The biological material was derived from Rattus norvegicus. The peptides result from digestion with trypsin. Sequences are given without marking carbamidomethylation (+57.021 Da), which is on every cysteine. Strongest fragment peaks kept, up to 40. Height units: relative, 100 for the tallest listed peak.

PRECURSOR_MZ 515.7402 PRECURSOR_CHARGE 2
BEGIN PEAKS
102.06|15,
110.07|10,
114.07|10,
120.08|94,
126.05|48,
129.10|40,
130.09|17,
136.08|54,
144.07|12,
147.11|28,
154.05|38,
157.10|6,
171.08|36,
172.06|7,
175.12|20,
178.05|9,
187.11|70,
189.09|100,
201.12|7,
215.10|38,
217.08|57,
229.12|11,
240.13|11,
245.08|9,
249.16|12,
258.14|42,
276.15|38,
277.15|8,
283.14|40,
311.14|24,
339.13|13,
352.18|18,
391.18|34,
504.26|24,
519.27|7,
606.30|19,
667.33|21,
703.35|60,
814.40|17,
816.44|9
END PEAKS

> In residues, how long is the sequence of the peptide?
The peptide has 8 residues.

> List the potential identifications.
SEFYLDEK
Certainty: 99%
Close rivals: nothing close

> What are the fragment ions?
147.11 = y1; 276.15 = y2; 391.18 = y3; 504.26 = y4; 667.33 = y5; 814.40 = y6; 217.08 = b2; 129.10 = y1-H2O; 130.09 = y1-NH3; 258.14 = y2-H2O; 189.09 = a2; 201.12 = internal LD-CO; 229.12 = internal LD; 245.08 = internal DE; 249.16 = internal YL-CO; 277.15 = internal YL; 283.14 = internal FY-CO; 311.14 = internal FY; 102.06 = imm E; 120.08 = imm F; 136.08 = imm Y

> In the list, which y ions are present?
y1, y2, y3, y4, y5 and y6.

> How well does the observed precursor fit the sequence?
That is an error of +0.3 ppm, since the calculated m/z is 515.7400.